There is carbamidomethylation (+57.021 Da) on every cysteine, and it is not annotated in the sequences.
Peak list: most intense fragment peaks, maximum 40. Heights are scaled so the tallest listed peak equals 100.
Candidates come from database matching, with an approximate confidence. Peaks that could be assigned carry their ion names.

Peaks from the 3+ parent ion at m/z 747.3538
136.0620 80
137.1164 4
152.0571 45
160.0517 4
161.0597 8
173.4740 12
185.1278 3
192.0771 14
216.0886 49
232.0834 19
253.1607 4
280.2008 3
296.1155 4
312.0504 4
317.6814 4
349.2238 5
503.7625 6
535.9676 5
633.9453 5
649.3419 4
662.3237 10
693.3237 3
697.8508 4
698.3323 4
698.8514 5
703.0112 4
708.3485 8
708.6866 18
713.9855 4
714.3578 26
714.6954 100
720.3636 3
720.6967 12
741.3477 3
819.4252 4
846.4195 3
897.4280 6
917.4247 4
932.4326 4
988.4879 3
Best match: unassigned

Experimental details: In terms of species, the sample is from Homo sapiens. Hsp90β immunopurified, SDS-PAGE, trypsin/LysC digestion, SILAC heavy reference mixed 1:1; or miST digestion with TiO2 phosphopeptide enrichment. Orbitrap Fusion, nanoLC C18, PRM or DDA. Instrument | Orbitrap Fusion.